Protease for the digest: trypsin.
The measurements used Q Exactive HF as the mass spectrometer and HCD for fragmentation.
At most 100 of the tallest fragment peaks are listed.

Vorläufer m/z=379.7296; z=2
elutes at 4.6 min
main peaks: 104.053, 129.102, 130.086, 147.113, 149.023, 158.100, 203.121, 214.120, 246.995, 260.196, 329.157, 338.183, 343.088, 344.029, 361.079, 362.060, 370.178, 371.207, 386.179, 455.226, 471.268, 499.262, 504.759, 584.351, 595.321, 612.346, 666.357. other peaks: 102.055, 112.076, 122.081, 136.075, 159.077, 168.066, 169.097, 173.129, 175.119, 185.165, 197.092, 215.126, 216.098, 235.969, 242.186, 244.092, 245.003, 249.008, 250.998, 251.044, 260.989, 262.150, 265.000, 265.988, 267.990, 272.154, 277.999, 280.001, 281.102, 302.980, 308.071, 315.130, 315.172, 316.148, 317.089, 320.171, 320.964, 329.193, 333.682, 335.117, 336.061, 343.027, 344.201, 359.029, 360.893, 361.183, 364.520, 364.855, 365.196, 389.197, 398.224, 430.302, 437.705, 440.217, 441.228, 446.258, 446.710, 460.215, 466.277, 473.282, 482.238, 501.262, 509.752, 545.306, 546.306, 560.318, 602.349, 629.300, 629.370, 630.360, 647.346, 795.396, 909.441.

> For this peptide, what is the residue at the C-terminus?
Lysine, i.e. K.

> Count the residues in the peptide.
7 residues long.

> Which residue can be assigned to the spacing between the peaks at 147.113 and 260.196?
Measured gap 113.083 versus residue mass 113.084: a match to leucine or isoleucine (L/I).

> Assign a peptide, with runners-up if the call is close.
RGN(deam)GLLK (98%)

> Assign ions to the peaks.
129.10 y1-H2O
130.09 y1-NH3
147.11 y1
242.19 y2-H2O
260.20 y2
329.16 b3
386.18 b4
430.30 y4
471.27 a5
482.24 b5-NH3
499.26 b5
584.35 a6
595.32 b6-NH3
602.35 y6
612.35 b6